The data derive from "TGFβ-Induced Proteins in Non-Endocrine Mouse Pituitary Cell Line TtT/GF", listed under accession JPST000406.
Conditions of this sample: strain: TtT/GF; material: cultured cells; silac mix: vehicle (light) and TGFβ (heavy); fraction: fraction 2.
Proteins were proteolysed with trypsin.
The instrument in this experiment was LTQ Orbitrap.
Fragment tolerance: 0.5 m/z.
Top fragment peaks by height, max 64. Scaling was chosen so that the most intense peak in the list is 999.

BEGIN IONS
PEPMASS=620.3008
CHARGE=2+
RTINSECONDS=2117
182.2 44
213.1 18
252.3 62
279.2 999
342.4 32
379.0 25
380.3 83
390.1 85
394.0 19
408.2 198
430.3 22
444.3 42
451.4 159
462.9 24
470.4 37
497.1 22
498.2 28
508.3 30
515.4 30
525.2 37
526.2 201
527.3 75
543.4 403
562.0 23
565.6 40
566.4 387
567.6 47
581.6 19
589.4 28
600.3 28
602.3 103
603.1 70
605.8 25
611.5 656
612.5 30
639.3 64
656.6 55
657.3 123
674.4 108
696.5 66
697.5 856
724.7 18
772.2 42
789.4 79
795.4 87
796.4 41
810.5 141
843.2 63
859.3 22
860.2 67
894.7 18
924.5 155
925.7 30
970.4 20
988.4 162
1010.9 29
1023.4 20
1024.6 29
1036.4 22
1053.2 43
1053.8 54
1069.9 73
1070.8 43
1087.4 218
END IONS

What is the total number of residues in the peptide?
Its length is 11 residues.

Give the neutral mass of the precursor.
A neutral mass of 1238.587 Da follows from (m/z − 1.00728) × 2.

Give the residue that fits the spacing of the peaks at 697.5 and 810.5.
Between the peaks lies a gap of 113.0, matching leucine or isoleucine (L/I), for which the residue mass is 113.1.

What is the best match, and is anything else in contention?
GEENLMDAQVK(+6)
Match probability: 0.99

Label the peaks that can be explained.
y2 252.3, y3 380.3, y4 451.4, y5 566.4, y6 697.5, y7 810.5, y8 924.5, y8++ 462.9, b4 430.3, b5 543.4, b6 674.4, b7 789.4, b9 988.4, b10 1087.4, b5-H2O 525.2, b5-NH3 526.2, b6-NH3 657.3, b7-NH3 772.2, b9-H2O 970.4, p-H2O++ 611.5, y5 iso1 567.6

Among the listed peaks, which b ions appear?
b4, b5, b6, b7, b9 and b10.

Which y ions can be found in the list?
y2, y3, y4, y5, y6, y7 and y8.